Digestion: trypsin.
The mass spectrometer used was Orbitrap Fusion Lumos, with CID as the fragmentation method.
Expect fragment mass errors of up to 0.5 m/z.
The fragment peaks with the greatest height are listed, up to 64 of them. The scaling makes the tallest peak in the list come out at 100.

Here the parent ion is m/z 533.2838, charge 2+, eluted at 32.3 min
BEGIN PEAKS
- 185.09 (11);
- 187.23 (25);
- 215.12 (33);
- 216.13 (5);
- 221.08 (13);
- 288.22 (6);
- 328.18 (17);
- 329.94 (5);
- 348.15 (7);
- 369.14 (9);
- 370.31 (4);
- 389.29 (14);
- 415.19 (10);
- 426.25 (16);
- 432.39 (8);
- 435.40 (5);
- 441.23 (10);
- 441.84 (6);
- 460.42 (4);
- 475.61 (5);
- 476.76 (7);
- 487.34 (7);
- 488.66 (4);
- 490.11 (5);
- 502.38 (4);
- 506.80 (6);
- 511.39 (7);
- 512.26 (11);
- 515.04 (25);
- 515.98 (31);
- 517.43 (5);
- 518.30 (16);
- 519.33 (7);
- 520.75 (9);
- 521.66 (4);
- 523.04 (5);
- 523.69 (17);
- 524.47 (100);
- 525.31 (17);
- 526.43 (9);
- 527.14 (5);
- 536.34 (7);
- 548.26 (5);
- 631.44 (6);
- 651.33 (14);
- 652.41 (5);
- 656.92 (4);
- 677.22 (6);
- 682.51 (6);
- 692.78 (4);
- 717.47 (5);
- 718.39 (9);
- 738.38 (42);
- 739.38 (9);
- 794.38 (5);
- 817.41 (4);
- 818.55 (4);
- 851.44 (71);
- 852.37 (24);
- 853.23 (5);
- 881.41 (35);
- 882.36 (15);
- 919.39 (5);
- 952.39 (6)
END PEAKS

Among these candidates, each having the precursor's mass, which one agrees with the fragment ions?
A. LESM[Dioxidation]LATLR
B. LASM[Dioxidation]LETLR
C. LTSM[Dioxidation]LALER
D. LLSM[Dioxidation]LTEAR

B. Counting the matched b and y ions gives 8 for A, 13 for B, 6 for C and 2 for D.

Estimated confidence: 0.90
Assigned peaks: 185.09 = b2 | 288.22 = y2 | 389.29 = y3 | 441.23 = y7++ | 476.76 = y8++ | 518.30 = y4 | 519.33 = y4 isotope | 524.47 = prec-H2O++ | 548.26 = b5 | 631.44 = y5 | 677.22 = b6 | 794.38 = y6 | 881.41 = y7 | 882.36 = y7 isotope | 952.39 = y8